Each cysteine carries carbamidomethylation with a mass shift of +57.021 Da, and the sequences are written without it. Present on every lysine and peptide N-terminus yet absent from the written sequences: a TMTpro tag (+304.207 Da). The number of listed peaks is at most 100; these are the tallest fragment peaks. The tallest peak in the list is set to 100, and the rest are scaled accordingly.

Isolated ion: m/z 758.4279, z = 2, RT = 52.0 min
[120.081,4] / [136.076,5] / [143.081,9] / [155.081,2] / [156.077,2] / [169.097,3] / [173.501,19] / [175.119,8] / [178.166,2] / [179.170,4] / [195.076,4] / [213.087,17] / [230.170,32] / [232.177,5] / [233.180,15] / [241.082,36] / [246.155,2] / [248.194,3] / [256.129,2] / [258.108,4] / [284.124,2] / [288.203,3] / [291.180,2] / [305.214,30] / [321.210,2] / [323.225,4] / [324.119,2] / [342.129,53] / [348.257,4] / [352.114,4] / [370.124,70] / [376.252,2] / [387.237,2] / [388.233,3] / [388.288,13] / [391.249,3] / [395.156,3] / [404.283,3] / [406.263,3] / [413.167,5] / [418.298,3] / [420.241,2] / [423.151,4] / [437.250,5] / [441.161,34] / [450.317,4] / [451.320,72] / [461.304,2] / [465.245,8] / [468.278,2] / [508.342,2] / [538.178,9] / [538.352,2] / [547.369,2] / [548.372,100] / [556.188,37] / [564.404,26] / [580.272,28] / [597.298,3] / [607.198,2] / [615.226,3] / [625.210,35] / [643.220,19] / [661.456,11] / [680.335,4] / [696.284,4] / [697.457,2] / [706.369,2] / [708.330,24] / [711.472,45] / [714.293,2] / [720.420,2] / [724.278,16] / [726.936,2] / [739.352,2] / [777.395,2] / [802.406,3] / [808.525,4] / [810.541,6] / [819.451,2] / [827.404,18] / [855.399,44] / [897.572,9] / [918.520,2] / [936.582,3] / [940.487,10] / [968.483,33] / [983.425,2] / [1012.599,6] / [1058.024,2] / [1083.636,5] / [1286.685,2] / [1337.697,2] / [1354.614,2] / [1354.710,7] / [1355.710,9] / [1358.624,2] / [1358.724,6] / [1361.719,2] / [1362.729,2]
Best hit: CDQFLPK [high, 98%]
Chemical formula: C56[13C]14H112N12[15N]4O18S
Mass error: +0.0 ppm
Intensity explained: 36%
Backbone bonds with an ion: 6 of 6
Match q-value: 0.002
Source protein: Neuregulin 3 (Nrg3, A0A8I5Y1H8)
Protein positions: 335-341
Organism: Rattus norvegicus
Order not shown by the fragments: none
Peaks accounted for: 120.081 [immonium F] | 305.214 [whole tag] | 437.250 [a1] | 451.320 [y1] | 465.245 [b1] | 548.372 [y2] | 580.272 [b2] | 661.456 [y3] | 680.335 [a3] | 708.330 [b3] | 808.525 [y4] | 827.404 [a4] | 855.399 [b4] | 936.582 [y5] | 940.487 [a5] | 968.483 [b5]

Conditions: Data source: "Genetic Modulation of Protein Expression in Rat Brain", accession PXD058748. The sample was prepared from Rattus norvegicus. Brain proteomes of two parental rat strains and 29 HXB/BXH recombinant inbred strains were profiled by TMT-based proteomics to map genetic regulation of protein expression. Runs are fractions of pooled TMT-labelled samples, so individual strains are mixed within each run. Cleavage enzyme: trypsin. Instrument: Orbitrap Fusion; fragmentation: HCD.